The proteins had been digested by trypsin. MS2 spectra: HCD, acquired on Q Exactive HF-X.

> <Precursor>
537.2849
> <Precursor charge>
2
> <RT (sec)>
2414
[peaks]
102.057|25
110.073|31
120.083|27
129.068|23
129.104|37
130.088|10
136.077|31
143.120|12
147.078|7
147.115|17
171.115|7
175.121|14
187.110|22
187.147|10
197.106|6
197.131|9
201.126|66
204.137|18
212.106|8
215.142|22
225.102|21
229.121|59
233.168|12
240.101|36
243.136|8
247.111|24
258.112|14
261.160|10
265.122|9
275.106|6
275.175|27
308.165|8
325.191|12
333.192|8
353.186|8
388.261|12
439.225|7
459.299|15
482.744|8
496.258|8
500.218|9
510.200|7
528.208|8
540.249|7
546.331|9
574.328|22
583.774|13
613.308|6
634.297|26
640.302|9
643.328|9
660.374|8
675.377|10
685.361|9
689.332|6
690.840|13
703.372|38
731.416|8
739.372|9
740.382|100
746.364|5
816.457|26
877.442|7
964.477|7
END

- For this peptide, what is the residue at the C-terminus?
  Lysine, written K.

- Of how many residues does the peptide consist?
  Peptide length = 10 residues.

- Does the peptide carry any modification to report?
  None.

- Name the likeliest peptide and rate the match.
  EQIEDALAGK - 99%

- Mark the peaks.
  {"a1": 102.057, "y1-H2O": 129.104, "y1-NH3": 130.088, "y1": 147.115, "y2-NH3": 187.110, "y2": 204.137, "b2-H2O": 240.101, "b2": 258.112, "y3": 275.175, "b3-H2O": 353.186, "y4": 388.261, "y5": 459.299, "y6": 574.328, "y7-H2O": 685.361, "y7": 703.372, "y8": 816.457}
Probably mixed in: VEITSDSHPFYTGR (3+), giving y1 175.121, b2 229.121, y3 333.192, y4 496.258, y5 643.328, y6 740.382, y7 877.442, y8 964.477